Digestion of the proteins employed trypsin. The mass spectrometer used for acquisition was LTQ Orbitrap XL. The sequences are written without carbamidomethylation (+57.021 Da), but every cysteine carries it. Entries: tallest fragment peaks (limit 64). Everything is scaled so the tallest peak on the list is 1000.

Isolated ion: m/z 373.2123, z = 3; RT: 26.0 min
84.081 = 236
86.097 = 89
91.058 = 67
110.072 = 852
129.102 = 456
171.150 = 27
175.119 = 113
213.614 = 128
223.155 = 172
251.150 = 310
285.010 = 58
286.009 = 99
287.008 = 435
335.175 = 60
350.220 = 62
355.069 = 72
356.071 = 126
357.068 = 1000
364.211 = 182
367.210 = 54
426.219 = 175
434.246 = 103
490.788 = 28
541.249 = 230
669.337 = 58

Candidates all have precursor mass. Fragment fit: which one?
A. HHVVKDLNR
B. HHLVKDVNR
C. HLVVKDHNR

Option C, HLVVKDHNR. The matched b and y ions number 2 for A, 2 for B and 10 for C.

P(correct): 0.99
Ions assigned:
* 84.08 = immonium K-17
* 86.10 = immonium L/I
* 110.07 = immonium H
* 175.12 = y1
* 213.61 = y3^2+
* 223.16 = a2
* 251.15 = b2
* 335.18 = y5^2+
* 350.22 = b3
* 367.21 = prec-18^3+
* 426.22 = y3
* 434.25 = y7^2+
* 490.79 = y8^2+
* 541.25 = y4
* 669.34 = y5